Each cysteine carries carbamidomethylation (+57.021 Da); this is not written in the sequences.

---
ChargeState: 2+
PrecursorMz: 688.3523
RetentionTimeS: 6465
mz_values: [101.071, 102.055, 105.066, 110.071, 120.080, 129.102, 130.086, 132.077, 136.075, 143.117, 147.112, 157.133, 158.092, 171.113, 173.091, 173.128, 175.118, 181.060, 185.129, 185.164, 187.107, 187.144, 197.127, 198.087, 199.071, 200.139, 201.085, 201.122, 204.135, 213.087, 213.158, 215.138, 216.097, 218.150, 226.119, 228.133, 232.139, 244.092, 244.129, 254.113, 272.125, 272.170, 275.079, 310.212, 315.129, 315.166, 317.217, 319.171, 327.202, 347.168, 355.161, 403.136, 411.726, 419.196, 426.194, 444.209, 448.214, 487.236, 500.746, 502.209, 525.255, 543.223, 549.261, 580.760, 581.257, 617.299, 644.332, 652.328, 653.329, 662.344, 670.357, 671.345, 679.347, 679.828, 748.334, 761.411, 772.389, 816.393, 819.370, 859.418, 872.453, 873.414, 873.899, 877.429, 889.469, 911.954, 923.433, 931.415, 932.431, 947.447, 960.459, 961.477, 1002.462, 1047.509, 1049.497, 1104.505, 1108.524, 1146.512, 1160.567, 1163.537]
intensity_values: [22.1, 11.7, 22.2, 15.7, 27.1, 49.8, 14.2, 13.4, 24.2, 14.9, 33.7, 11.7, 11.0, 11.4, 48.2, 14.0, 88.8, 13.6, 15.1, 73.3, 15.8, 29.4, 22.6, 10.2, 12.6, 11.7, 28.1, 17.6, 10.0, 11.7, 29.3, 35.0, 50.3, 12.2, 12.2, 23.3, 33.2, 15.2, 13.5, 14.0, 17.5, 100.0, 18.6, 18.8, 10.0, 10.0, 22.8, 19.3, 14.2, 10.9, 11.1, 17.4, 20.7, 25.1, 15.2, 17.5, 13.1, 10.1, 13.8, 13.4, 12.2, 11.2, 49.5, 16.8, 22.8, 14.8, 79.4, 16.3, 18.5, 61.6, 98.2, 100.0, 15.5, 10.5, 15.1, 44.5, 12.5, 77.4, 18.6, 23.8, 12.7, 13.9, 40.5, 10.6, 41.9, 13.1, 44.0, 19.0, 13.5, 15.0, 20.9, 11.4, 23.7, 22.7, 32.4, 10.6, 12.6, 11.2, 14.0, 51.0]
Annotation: y1+ (175.118); y6-H2O+ (644.332); a2+ (185.164); y6+ (662.344); y10+ (1163.537); y5+ (549.261); y7+ (761.411); y8+ (889.469); y2+ (232.139); y9+ (1049.497); b2+ (213.158); Imm-Q (101.071); y3+ (319.171); int. NCQ (403.136); prec-H2O++ (679.347); b3+ (327.202); int. NCQV (502.209); y4+ (448.214); y9++ (525.255); Imm-E (102.055); y10-NH3+ (1146.512); y1-NH3+ (158.092); b4+ (487.236)
Putative peptide: VINCQVITESGR
Posterior probability: 0.99
Modifications: only the fixed ones; Elemental formula: C56H98N18O20S; Precursor error: -1.8 ppm; Share of listed intensity explained: 30%; Bond coverage: 10 of 11; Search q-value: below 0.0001; Precursor neutral mass: 1374.690 Da; Residues whose order the peaks leave open: V1-I2

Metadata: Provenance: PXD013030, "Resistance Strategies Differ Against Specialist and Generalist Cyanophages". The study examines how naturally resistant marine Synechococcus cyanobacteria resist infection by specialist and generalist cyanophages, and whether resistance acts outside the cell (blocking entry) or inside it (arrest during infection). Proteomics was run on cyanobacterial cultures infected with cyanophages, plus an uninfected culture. Conditions of this sample: organism: Synechococcus; treatment: cyanophage infection. Protease: trypsin. Tandem mass spectra were obtained on Q Exactive by means of HCD fragmentation.